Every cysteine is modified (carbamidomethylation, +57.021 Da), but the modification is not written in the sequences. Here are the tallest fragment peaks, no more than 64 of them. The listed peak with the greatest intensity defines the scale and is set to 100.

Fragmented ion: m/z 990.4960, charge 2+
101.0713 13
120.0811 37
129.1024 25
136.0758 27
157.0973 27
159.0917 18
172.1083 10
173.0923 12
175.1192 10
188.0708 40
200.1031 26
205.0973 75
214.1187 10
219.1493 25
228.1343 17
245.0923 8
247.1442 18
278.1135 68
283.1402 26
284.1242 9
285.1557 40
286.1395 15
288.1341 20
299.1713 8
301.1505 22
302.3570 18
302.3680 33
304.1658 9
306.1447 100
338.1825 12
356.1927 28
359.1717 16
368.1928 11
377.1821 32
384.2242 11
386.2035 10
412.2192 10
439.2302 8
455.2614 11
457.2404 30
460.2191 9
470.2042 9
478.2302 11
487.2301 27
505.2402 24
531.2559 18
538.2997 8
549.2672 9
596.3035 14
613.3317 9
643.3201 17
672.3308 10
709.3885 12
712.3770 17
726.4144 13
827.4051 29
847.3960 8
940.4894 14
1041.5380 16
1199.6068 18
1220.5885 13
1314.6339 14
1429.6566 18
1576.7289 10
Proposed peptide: YNVTASGTAGANLVGVQATW
Match probability: 0.90
PTMs: none; Explained intensity: 54%; Backbone bonds with an ion: 8 of 19; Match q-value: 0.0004; Neutral mass: 1978.977 Da; Specificity: one end was not made by the enzyme; Order taken from the database: Y1-N2, S6-L13, V14-V16, Q17-A18
What each peak is: 306.1447 (y2) | 205.0973 (y1) | 278.1135 (b2) | 285.1557 (internal-GVQ) | 377.1821 (b3) | 356.1927 (internal-GANL) | 136.0758 (immonium Y) | 487.2301 (y4-H2O) | 283.1402 (internal-QAT-H2O) | 200.1031 (internal-AGA) | 505.2402 (y4) | 301.1505 (internal-QAT) | 288.1341 (y2-H2O) | 159.0917 (immonium W) | 531.2559 (b5-H2O) | 643.3201 (y6-H2O) | 359.1717 (b3-H2O) | 1041.5380 (y10-NH3) | 1220.5885 (b13) | 101.0713 (immonium Q) | 384.2242 (internal-NLVG) | 478.2302 (b4) | 386.2035 (internal-NVTA) | 460.2191 (b4-H2O) | 549.2672 (b5) | 847.3960 (b9-H2O) | 299.1713 (internal-ANL)

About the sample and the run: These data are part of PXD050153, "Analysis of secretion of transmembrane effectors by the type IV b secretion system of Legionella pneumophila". Sample species: Legionella pneumophila. Enzyme used for proteolysis: trypsin. Acquisition details: instrument Q Exactive, fragmentation HCD.